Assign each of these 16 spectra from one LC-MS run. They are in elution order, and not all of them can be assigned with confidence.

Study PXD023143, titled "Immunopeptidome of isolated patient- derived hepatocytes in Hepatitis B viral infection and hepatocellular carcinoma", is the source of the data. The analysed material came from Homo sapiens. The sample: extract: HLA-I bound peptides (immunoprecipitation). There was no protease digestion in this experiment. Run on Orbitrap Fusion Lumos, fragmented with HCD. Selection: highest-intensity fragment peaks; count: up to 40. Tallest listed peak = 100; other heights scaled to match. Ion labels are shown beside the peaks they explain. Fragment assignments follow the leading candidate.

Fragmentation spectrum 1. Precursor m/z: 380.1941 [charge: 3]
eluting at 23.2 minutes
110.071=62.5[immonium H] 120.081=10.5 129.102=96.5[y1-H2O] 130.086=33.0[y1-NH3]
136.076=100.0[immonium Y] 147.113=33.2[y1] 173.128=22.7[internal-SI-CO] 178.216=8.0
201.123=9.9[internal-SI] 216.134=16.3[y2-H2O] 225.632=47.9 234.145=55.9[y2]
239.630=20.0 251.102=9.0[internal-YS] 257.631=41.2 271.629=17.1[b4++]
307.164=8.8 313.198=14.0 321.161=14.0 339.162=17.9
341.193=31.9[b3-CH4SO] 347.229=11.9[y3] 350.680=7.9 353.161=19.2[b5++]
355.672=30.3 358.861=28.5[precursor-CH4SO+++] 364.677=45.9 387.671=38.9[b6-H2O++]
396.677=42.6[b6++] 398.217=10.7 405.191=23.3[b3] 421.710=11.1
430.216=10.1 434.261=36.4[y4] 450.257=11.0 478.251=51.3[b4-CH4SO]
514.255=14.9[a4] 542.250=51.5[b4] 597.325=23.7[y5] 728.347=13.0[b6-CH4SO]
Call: RTM[Oxidation]HYSISK
How sure: almost certain, 99%
Share of listed intensity explained: 73%
Taxon: Homo sapiens

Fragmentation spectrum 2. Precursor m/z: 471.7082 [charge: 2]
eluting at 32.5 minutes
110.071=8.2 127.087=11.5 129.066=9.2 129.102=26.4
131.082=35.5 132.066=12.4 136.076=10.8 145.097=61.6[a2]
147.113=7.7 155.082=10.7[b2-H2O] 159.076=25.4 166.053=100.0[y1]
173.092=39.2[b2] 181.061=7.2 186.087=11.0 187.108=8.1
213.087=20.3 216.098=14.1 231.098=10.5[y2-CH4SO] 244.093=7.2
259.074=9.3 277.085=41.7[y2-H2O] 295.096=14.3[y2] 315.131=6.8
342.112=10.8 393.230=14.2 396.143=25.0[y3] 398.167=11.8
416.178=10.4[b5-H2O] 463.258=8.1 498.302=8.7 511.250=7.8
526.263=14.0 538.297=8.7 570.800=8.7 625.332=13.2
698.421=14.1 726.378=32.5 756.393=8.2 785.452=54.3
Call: TASSSITEM[Oxidation]
How sure: almost certain, 99%
Share of listed intensity explained: 41%
Taxon: Homo sapiens

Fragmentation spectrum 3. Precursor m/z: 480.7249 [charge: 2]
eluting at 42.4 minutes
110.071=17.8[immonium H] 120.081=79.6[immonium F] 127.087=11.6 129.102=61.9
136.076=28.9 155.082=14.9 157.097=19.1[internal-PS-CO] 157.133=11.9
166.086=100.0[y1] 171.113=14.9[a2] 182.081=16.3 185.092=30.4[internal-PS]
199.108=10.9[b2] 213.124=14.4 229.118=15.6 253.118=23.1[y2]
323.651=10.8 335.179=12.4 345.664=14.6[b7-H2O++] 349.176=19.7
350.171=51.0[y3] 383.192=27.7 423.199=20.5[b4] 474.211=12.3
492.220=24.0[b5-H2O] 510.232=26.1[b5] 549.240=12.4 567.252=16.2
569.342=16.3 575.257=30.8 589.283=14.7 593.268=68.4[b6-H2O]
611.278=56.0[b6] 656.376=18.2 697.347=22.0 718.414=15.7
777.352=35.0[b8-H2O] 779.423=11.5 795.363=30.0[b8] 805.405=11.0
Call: TPSHSTPSF
How sure: almost certain, 99%
Share of listed intensity explained: 59%
Taxon: Homo sapiens

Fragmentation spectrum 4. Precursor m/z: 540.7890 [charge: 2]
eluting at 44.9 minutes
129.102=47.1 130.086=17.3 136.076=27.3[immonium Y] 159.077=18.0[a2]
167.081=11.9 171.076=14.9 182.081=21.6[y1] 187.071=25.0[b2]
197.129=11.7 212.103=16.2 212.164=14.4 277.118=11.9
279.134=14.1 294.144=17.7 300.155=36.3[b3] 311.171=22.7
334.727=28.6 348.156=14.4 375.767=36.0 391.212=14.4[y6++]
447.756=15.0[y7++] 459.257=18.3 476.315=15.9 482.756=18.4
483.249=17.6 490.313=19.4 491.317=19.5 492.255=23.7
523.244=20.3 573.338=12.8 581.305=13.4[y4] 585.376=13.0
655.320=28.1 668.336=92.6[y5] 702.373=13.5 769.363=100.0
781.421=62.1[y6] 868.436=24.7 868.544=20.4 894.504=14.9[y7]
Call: DALLSKDRY
How sure: more likely than not, 80%
Alternative assignments: GEILSDRKY (less likely, 20%)

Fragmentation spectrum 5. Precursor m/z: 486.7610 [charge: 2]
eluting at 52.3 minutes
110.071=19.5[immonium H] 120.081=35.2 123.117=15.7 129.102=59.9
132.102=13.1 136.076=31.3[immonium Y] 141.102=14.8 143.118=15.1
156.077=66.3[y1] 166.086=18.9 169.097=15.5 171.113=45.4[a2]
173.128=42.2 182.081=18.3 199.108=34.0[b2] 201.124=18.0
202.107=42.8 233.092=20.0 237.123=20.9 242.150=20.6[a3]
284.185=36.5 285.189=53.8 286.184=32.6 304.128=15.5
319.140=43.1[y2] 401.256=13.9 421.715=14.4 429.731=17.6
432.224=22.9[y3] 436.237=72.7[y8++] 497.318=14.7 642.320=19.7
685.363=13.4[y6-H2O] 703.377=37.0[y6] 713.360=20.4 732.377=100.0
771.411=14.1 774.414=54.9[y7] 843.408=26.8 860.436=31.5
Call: TPAGTILYH
How sure: almost certain, 99%
Share of listed intensity explained: 38%
Taxon: Homo sapiens

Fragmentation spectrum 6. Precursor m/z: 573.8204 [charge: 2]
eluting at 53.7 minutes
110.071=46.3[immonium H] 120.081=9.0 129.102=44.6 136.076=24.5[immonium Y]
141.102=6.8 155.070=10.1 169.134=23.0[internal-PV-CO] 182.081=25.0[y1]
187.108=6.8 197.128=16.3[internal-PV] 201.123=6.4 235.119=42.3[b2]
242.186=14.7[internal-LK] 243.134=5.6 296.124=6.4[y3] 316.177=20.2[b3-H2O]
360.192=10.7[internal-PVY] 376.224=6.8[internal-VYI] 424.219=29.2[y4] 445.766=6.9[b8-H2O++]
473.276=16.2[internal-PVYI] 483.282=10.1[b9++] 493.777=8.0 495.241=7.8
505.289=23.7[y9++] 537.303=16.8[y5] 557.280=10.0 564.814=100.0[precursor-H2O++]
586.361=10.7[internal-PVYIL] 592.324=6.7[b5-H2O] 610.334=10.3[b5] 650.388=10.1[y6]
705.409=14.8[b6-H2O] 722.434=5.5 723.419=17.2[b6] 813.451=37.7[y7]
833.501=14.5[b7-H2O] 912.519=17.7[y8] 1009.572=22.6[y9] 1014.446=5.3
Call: HPVYILKGGY
How sure: almost certain, 99%
Share of listed intensity explained: 83%
Taxon: Homo sapiens

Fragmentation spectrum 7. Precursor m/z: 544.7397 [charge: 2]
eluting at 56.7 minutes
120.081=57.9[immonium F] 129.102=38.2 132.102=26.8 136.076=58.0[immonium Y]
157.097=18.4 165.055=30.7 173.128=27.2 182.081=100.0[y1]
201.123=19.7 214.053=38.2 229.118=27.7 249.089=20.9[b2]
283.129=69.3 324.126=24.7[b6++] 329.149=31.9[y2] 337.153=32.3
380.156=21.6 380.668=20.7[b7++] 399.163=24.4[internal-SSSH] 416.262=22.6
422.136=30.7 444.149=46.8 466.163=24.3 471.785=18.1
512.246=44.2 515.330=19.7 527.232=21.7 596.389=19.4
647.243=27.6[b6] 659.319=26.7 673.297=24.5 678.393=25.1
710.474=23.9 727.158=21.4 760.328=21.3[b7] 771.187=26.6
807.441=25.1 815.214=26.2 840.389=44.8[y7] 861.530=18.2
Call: TM[Oxidation]SSSHLFY
How sure: almost certain, 99%
Share of listed intensity explained: 35%
Taxon: Homo sapiens

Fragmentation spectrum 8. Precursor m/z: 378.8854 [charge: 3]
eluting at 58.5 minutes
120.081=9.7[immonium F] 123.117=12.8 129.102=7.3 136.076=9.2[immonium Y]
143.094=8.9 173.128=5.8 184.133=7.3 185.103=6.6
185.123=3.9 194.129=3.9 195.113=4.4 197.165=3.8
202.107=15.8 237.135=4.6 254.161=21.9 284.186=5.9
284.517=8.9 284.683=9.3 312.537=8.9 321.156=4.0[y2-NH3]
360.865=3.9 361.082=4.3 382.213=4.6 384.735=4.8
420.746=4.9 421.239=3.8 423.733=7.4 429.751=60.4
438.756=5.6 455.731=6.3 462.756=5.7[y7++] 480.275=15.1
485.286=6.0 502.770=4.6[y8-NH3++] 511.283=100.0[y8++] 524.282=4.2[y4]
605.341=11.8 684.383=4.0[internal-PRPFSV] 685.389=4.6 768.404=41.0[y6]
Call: IPRPFSVRY
How sure: almost certain, 99%
Share of listed intensity explained: 39%
Taxon: Homo sapiens

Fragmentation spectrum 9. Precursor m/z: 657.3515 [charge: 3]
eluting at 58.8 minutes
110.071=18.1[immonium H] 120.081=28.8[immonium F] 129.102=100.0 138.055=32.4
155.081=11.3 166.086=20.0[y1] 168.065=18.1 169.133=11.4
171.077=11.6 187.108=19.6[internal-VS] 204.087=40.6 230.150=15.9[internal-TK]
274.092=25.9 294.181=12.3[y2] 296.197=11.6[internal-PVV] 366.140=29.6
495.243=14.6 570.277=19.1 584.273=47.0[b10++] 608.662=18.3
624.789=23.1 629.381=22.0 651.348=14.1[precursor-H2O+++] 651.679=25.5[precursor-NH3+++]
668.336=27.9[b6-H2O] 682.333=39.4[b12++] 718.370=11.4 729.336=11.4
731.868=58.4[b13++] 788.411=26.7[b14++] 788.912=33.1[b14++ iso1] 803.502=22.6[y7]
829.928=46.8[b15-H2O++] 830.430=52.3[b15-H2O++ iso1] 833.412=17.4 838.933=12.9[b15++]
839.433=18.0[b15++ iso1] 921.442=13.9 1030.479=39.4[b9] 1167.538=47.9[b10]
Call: EEATRVSQEHPVVLTKF
How sure: highly likely, 90%
Share of listed intensity explained: 60%
Taxon: Homo sapiens

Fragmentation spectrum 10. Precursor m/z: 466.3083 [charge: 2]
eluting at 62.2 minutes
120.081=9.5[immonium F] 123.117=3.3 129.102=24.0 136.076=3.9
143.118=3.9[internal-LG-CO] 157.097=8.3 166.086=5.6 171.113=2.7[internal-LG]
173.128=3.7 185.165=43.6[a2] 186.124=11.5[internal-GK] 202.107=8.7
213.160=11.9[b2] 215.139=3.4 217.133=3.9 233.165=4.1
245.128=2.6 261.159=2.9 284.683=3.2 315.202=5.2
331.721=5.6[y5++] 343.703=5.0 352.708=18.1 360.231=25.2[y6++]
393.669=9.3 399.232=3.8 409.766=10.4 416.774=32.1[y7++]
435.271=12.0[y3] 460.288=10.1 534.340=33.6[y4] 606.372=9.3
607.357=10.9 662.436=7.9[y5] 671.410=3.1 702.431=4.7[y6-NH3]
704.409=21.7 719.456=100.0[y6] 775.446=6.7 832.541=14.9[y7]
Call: VLGKVFRL
How sure: almost certain, 99%
Share of listed intensity explained: 63%
Taxon: Homo sapiens

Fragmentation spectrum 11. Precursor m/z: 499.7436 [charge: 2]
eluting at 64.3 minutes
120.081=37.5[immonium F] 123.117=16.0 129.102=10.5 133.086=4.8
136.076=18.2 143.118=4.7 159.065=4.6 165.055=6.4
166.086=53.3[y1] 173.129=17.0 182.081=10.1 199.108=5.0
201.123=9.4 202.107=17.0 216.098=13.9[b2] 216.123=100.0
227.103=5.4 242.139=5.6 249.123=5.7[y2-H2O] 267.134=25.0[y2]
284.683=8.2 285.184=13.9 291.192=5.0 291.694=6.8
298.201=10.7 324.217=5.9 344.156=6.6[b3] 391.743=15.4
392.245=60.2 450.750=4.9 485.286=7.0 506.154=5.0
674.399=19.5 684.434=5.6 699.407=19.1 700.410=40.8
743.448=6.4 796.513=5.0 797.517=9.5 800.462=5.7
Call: SQQSTSLTF
How sure: highly likely, 95%
Share of listed intensity explained: 22%
Taxon: Homo sapiens

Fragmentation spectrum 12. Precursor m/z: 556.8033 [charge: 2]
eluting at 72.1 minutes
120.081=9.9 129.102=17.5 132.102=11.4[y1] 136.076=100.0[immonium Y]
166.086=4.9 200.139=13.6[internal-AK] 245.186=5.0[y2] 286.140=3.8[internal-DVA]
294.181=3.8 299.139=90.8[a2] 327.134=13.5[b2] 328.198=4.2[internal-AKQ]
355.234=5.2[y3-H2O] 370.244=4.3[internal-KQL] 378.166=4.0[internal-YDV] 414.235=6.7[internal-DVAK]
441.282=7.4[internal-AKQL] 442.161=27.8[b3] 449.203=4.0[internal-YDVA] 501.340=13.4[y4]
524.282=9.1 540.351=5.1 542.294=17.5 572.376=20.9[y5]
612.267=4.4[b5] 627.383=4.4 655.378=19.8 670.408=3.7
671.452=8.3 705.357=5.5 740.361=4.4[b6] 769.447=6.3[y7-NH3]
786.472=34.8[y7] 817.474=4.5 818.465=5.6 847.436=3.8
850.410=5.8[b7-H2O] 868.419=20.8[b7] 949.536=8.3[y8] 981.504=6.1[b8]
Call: YYDVAKQLL
How sure: almost certain, 99%
Share of listed intensity explained: 78%
Taxon: Homo sapiens

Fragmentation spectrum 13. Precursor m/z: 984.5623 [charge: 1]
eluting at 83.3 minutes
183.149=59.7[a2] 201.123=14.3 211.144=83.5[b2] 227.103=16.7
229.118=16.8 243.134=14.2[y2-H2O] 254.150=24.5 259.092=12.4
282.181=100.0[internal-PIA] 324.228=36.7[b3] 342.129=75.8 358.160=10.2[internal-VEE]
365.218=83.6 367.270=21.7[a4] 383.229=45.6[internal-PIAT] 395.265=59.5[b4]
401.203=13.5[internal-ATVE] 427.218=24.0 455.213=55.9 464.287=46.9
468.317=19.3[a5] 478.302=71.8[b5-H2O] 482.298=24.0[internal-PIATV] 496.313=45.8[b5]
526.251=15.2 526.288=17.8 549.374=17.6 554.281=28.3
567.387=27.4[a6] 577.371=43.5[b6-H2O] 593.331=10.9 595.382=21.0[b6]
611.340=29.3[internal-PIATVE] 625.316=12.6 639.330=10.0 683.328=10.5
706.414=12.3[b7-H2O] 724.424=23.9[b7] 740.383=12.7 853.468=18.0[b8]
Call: LPIATVEEL
How sure: almost certain, 99%
Share of listed intensity explained: 61%
Taxon: Homo sapiens

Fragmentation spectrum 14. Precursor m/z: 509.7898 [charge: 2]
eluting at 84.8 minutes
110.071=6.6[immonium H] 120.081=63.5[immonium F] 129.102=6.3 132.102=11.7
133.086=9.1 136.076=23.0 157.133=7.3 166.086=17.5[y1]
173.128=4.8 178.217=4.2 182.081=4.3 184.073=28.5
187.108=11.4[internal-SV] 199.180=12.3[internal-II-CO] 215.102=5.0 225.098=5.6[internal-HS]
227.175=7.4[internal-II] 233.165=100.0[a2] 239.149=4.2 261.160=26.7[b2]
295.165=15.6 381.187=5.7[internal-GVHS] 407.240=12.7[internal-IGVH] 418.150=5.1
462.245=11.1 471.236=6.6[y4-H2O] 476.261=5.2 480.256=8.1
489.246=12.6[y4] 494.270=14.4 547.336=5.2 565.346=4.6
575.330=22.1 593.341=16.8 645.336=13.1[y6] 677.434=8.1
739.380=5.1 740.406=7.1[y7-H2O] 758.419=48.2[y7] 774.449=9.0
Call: FIIGVHSVF
How sure: almost certain, 99%
Share of listed intensity explained: 60%
Taxon: Homo sapiens

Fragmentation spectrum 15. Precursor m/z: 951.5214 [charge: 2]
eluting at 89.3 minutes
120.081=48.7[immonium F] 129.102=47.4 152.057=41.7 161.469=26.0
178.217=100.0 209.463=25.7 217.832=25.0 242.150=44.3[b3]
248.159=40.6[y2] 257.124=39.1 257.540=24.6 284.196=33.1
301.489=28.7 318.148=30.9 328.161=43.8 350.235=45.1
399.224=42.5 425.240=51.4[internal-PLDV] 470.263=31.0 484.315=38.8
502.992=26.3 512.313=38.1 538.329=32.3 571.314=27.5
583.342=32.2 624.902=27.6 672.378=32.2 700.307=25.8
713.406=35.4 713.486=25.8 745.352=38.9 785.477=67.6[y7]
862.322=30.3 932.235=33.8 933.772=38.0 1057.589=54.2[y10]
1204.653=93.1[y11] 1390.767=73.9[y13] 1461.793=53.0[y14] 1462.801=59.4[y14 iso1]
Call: GAIAGAASVFGNTPLDVIKT
How sure: highly likely, 90%
Share of listed intensity explained: 35%
Taxon: Homo sapiens

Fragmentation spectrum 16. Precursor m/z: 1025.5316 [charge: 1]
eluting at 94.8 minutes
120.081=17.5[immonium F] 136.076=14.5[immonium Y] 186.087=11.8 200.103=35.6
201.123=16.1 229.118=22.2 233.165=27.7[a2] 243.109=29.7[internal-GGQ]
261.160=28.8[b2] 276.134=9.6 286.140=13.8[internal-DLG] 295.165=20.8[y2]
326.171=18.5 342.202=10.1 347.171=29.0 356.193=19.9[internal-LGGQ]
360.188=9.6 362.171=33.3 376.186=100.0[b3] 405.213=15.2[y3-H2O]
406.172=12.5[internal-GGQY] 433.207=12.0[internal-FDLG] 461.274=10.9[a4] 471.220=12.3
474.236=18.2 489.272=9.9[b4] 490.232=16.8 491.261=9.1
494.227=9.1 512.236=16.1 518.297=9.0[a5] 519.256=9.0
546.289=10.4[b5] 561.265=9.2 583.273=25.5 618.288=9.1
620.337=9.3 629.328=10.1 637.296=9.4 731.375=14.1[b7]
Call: LFDLGGQYL
How sure: almost certain, 98%
Share of listed intensity explained: 51%
Taxon: Homo sapiens